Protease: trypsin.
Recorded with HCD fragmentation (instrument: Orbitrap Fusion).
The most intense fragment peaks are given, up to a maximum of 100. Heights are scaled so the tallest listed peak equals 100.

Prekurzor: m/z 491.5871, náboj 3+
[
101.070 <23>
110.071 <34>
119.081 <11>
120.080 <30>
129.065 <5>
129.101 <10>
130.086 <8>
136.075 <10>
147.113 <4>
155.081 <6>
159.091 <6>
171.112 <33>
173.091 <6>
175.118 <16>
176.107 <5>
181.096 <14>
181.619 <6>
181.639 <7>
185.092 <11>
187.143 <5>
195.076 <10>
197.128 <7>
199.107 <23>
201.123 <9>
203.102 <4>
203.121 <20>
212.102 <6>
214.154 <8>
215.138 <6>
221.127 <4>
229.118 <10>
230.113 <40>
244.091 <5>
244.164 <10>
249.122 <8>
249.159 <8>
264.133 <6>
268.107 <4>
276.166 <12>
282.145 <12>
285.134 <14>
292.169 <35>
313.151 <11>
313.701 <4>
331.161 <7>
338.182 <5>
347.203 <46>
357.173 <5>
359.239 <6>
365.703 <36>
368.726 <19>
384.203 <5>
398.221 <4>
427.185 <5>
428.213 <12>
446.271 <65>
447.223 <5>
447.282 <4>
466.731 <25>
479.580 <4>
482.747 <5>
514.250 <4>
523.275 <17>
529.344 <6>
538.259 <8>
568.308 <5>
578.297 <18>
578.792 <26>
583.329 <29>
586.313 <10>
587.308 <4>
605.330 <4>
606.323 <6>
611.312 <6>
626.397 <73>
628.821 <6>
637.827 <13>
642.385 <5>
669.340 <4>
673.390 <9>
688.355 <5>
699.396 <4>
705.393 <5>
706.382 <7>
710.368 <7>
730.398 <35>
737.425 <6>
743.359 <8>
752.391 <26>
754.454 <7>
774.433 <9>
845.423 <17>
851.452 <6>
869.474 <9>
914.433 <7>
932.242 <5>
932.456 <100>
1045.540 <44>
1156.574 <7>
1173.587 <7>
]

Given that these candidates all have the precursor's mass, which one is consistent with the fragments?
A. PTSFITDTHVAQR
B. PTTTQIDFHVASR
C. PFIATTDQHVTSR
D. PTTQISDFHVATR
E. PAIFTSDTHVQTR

(D)

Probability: 0.99
Peaks accounted for: 175.118 [y1]; 276.166 [y2]; 347.203 [y3]; 446.271 [y4]; 583.329 [y5]; 292.169 [y5^2]; 730.398 [y6]; 365.703 [y6^2]; 845.423 [y7]; 932.456 [y8]; 466.731 [y8^2]; 1045.540 [y9]; 523.275 [y9^2]; 587.308 [y10^2]; 637.827 [y11^2]; 688.355 [y12^2]; 199.107 [b2]; 428.213 [b4]; 743.359 [b7]; 1156.574 [y10-17]; 578.297 [y10-18^2]; 578.792 [y10-17^2]; 628.821 [y11-18^2]; 181.096 [b2-18]; 282.145 [b3-18]; 171.112 [a2]; 155.081 [AT-18 internal]; 173.091 [AT internal]; 185.092 [TT-18 internal]; 201.123 [IS internal]; 203.102 [TT internal]; 212.102 [TQ-18 internal]; 230.113 [TQ internal]; 285.134 [FH internal]; 313.151 [TTQ-18 internal]; 331.161 [TTQ internal]; 384.203 [FHV internal]; 101.070 [Q immonium]; 110.071 [H immonium]; 120.080 [F immonium]